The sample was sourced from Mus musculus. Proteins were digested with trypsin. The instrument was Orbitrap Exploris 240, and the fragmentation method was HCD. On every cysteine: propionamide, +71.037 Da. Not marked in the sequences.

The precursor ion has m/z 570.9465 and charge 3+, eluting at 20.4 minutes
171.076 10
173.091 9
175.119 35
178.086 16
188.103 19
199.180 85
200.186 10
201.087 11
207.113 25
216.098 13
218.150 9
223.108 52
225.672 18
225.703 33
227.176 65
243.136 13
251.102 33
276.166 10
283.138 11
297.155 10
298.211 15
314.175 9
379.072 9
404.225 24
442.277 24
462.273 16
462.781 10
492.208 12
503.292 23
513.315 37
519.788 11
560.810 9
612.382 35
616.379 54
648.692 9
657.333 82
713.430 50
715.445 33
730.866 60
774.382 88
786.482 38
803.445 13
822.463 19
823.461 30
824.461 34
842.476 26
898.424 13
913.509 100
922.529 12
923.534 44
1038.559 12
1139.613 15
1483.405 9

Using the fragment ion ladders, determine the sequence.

Since the precursor at m/z 570.9465 has charge 3+, its neutral mass is 1709.818 Da.

y-ion series, C-terminus onward, starting at 19.018 (water plus a proton):
y1 175.119: +156.101 = R
y2 276.166: +101.047 = T
y3 404.225: +128.059 = Q
y4 503.292: +99.067 = V
y5 616.379: +113.087 = L/I
y6 715.445: +99.066 = V
y7 786.482: +71.037 = A
y8 923.534: +137.052 = H
y9 1038.559: +115.025 = D
y10 1139.613: +101.054 = T
Remainder from the last y ion to MH+: 571.21 = residues not identified by this step

What the steps support is (571.21 Da)TDHAVLVQTR; they leave the rest open. Any L could be I.

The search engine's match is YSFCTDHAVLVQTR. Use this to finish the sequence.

YSFC[Propionamide] weighs 571.210, for the gap of 571.21.
Total: 1709.820 Da calculated, 1709.818 Da from the precursor.

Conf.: 0.99
Annotation:
- 175.119: y1
- 223.108: a2
- 251.102: b2
- 276.166: y2
- 404.225: y3
- 462.273: y8++
- 503.292: y4
- 519.788: y9++
- 616.379: y5
- 657.333: y11++
- 715.445: y6
- 730.866: y12++
- 774.382: y13++
- 786.482: y7
- 923.534: y8
- 1038.559: y9
- 1139.613: y10